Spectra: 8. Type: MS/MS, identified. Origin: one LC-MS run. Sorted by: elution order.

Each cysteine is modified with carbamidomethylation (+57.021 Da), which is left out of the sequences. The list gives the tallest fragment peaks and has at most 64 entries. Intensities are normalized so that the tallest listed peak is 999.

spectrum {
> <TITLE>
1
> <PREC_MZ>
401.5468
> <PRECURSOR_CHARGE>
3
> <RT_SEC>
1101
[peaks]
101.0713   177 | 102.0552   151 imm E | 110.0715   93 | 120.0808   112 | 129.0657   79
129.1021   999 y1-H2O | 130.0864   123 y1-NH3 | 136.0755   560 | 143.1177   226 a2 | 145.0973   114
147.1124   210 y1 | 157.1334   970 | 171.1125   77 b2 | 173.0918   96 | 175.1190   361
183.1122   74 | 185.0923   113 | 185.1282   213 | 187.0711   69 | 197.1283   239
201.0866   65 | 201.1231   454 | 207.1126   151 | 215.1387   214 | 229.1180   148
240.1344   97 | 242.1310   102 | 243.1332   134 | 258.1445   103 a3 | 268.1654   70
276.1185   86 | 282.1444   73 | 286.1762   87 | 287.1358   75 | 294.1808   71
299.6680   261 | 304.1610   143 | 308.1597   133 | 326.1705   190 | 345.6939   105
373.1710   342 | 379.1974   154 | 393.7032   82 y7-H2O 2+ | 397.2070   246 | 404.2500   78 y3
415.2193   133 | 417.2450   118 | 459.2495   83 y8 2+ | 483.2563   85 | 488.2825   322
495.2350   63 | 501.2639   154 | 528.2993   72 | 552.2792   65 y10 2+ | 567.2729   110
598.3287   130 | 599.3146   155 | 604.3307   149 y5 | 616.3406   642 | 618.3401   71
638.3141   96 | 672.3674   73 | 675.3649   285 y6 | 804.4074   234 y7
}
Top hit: VADLEAAEKEK
Conf.: confident, 99%
Mods: none
Chemical formula: C51H87N13O20
Source protein: T-complex protein 1 subunit beta (LOC107825698, A0A1S4D3T4)
Residues: 259-269
Observed mass: 1201.619 Da

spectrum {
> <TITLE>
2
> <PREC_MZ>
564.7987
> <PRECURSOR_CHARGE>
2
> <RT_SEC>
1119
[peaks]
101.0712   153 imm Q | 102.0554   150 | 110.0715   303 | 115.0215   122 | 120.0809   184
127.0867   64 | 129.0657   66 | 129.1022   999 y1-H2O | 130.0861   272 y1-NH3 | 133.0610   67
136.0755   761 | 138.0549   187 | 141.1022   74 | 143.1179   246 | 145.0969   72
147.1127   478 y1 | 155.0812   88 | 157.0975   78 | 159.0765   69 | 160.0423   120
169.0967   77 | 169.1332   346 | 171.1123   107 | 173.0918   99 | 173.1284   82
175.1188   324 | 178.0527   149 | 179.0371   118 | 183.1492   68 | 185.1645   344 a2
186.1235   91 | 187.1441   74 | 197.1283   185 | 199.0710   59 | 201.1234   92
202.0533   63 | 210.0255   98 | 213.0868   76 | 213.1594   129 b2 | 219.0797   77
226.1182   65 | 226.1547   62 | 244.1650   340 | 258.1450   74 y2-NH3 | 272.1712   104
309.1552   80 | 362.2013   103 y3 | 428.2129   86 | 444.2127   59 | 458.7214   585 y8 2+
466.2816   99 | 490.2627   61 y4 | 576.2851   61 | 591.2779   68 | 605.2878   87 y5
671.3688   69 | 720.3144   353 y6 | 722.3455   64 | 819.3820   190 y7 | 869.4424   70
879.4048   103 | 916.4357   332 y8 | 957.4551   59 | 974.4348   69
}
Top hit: VLPVDDQSQK
Conf.: confident, 99%
Mods: none
Chemical formula: C48H81N13O18
Observed mass: 1127.583 Da

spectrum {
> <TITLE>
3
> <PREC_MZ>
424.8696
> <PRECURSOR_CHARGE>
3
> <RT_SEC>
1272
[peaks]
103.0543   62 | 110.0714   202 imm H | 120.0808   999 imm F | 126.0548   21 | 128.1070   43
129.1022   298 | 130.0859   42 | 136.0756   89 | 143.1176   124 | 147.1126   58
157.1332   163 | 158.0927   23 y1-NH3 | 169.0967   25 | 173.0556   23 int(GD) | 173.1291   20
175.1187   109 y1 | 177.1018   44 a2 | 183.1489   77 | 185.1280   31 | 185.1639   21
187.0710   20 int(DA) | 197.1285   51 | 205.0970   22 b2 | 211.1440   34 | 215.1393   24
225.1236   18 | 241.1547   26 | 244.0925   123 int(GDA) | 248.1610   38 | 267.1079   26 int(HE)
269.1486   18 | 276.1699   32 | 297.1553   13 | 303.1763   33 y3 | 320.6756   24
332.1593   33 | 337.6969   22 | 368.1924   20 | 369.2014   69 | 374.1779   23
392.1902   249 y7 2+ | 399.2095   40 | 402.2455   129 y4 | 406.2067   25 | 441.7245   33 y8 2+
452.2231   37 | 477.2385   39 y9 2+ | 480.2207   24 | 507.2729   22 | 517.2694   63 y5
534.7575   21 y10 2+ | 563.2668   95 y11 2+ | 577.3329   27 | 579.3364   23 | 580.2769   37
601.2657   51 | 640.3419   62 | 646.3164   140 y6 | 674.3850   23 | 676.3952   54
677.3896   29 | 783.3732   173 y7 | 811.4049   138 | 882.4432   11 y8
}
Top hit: FGDAVHEDVGAR
Conf.: confident, 99%
Mods: none
Chemical formula: C54H81N17O19
Observed mass: 1271.587 Da

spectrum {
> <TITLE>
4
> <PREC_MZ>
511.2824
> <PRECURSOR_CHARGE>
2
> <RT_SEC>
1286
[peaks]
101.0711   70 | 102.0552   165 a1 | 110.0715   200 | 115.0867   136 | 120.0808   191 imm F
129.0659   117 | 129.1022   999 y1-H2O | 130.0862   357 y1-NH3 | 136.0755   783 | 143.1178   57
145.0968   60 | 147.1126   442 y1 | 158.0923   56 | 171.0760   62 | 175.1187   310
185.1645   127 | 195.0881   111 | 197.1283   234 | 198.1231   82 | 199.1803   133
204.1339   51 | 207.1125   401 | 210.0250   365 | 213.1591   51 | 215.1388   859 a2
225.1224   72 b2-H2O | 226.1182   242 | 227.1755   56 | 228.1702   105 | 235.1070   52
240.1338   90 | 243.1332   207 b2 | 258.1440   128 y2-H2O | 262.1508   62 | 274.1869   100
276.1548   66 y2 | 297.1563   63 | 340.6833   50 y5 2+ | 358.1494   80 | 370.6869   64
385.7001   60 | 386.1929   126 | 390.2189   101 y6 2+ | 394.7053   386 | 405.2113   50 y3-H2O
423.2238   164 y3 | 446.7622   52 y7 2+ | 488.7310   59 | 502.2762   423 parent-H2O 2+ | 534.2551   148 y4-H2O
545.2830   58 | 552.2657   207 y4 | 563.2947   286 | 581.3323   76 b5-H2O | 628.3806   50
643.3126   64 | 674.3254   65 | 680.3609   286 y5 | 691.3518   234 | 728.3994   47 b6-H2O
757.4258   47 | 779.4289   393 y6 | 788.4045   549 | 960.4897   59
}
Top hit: EIVKEFEK
Conf.: confident, 99%
Mods: none
Chemical formula: C47H76N10O15
Observed mass: 1020.550 Da

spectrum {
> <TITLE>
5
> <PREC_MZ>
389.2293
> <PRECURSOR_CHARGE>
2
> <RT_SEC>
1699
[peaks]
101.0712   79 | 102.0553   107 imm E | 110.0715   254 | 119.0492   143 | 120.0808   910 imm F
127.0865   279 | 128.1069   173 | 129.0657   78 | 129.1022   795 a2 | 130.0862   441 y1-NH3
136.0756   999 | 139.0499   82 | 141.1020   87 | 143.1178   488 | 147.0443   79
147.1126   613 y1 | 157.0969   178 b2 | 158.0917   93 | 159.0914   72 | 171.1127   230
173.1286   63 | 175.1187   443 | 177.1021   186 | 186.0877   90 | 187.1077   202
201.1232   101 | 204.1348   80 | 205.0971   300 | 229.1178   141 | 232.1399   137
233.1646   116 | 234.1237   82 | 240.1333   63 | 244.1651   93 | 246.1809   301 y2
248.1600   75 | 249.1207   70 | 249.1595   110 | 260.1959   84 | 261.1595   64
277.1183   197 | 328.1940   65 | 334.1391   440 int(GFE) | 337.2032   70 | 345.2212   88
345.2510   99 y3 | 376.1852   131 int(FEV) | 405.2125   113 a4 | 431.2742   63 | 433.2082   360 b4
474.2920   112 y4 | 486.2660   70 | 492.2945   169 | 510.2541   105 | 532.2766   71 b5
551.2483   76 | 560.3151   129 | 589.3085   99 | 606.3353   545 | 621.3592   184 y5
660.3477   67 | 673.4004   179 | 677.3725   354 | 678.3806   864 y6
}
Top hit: VGFEVVK
Conf.: confident, 99%
Mods: none
Chemical formula: C37H60N8O10
Observed mass: 776.444 Da

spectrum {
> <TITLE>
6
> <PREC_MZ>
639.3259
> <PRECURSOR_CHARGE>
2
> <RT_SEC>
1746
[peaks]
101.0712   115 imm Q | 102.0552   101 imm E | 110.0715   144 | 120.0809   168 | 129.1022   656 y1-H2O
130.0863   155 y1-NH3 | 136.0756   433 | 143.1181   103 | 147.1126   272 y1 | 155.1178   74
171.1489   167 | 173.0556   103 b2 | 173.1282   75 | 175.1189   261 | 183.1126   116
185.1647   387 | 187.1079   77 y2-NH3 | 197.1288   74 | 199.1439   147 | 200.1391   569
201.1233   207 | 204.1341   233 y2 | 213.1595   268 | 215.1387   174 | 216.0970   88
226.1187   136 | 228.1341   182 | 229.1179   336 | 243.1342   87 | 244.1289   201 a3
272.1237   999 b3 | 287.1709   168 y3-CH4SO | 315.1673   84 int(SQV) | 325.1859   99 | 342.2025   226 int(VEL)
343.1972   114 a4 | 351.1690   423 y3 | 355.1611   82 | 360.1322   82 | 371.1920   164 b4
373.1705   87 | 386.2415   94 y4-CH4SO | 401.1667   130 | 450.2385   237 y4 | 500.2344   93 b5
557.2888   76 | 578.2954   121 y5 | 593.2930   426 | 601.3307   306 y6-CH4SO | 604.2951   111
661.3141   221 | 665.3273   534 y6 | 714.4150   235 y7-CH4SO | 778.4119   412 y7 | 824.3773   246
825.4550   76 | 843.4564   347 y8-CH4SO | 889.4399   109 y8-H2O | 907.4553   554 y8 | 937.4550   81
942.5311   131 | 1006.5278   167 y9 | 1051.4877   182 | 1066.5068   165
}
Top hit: GDVVELSQVM[+15.9949]GK
Conf.: confident, 99%
Mods: oxidation on M10
Chemical formula: C53H92N14O20S
Observed mass: 1276.637 Da

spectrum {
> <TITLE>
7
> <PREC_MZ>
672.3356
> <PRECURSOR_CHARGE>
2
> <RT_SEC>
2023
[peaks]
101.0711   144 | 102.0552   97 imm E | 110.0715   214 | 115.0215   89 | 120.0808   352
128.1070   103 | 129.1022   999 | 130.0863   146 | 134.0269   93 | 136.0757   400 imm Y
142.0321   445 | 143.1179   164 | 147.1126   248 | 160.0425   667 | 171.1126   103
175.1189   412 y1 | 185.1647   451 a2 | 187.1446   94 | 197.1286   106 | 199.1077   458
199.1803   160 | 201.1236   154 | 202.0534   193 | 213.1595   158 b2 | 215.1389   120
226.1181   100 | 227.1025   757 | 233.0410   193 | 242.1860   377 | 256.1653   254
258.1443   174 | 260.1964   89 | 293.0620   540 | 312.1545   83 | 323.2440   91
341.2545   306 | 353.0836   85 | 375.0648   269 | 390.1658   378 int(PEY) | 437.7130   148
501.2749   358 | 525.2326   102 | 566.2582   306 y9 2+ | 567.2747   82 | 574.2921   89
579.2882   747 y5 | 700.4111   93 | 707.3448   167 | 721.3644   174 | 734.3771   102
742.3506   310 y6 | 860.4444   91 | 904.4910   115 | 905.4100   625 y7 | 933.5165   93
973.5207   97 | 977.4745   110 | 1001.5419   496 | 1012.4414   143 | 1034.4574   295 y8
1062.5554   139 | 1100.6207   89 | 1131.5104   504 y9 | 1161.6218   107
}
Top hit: IVPEYYPYGSR
Conf.: confident, 99%
Mods: none
Chemical formula: C64H90N14O18
Observed mass: 1342.657 Da

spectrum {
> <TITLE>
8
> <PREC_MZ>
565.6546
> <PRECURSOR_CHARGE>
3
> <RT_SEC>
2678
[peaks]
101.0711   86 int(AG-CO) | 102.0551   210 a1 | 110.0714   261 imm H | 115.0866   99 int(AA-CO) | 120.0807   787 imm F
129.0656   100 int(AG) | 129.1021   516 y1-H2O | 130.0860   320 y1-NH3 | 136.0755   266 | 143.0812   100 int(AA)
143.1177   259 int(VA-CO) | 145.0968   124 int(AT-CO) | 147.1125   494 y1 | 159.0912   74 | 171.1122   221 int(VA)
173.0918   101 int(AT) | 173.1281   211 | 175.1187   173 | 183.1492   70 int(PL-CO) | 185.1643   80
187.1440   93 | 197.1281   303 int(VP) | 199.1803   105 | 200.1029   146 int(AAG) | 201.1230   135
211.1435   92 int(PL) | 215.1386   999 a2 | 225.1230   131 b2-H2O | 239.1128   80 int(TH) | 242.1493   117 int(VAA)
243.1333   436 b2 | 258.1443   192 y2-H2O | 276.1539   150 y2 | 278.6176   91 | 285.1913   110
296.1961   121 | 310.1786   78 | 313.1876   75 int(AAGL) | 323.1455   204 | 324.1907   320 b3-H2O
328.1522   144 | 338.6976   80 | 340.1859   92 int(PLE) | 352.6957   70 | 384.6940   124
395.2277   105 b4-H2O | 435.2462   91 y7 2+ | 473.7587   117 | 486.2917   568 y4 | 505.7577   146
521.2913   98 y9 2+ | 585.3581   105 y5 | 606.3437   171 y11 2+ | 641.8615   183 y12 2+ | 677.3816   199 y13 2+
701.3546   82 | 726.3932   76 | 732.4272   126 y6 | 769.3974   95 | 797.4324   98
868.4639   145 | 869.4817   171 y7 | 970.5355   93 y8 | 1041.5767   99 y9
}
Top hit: ELVAAGLATHFVPLEK
Conf.: confident, 99%
Mods: none
Chemical formula: C79H127N19O22
Observed mass: 1693.942 Da

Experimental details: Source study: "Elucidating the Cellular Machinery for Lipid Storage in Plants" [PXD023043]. The analysed material came from Nicotiana benthamiana. Conditions of this sample: material: leaf GFP affinity capture eluate; extract: GFP-Trap pull-down, in-gel trypsin digest. Digestion protease: trypsin. Spectrometer: Q Exactive.